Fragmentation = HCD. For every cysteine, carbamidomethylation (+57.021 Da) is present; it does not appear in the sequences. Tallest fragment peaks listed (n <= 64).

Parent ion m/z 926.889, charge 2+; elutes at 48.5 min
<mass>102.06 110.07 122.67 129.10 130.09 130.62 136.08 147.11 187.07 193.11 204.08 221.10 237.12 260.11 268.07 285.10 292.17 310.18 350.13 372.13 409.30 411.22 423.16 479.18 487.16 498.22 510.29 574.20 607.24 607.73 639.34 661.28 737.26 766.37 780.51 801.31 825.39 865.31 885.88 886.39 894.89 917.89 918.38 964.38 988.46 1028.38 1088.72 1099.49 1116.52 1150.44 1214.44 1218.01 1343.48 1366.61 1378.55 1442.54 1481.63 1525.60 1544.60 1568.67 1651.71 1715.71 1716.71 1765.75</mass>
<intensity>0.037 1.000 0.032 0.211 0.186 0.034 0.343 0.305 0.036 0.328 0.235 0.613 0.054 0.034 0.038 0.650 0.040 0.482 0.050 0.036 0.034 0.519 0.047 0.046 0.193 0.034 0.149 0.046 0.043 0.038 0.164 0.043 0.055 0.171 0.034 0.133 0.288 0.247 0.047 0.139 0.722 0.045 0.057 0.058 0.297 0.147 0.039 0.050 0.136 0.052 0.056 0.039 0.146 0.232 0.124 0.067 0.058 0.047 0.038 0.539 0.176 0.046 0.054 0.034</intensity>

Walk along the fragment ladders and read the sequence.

The 2+ precursor at m/z 926.889 corresponds to a neutral mass of 1851.763 Da.

Stepping through the y ions from the C-terminus, beginning from water plus a proton (19.018):
y1 147.11: +128.09 = K
y2 310.18: +163.07 = Y
y3 411.22: +101.04 = T
y4 510.29: +99.07 = V
y5 639.34: +129.05 = E
y7 825.39: +186.05 = tentatively A + D, or E + G, order unknown
y8 988.46: +163.07 = Y
y9 1116.52: +128.06 = Q
y11 1366.61: +250.09 = tentatively S + Y, order unknown
y12 1481.63: +115.02 = D
y13 1568.67: +87.04 = S
y14 1715.71: +147.04 = M(+15.99)
How far from the last y ion to MH+? 137.06 = H

b ladder as read from the N-terminus, with a proton (1.007) as the base:
b2 285.10: +284.09 = tentatively H + M(+15.99), order unknown
b3 372.13: +87.03 = S
b4 487.16: +115.03 = D
b5 574.20: +87.04 = S
b6 737.26: +163.06 = Y
b7 865.31: +128.05 = Q
b8 1028.38: +163.07 = Y
b? 1214.44: +186.06 = tentatively W, or A + D, or E + G, order unknown
b? 1343.48: +129.04 = E
b? 1442.54: +99.06 = V
(MH+ - H2O) less the final b ion: 392.22 = an unassigned stretch

Result: HM(ox)SDSYQY[186.06 Da]EVTYK, incomplete where a mass is shown.

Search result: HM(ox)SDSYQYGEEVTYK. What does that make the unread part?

Gap 186.06 -> GE (186.064)
Peptide mass: 1851.762 Da (calculated).

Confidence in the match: 99%
Peak identities: E immonium 102.06, H immonium 110.07, y1-H2O+ 129.10, y1-NH3+ 130.09, Y immonium 136.08, y1+ 147.11, int GE 187.07, b2-CH4SO+ 221.10, b2+ 285.10, y2-H2O+ 292.17, y2+ 310.18, int YGE 350.13, b3+ 372.13, y3+ 411.22, b4-CH4SO+ 423.16, int YGEE 479.18, b4+ 487.16, y4+ 510.29, b5+ 574.20, b10++ 607.73, y5+ 639.34, b6+ 737.26, b7-CH4SO+ 801.31, y7+ 825.39, b7+ 865.31, p-CH4SO++ 894.89, p-H2O++ 917.89, p-H2O++ isotope 918.38, b8-CH4SO+ 964.38, y8+ 988.46, b8+ 1028.38, y9-NH3+ 1099.49, y9+ 1116.52, b10-CH4SO+ 1150.44, b10+ 1214.44, b11+ 1343.48, y11+ 1366.61, b12-CH4SO+ 1378.55, b12+ 1442.54, y12+ 1481.63, b13-H2O+ 1525.60, y13+ 1568.67, y14-CH4SO+ 1651.71, y14+ 1715.71, y14+ isotope 1716.71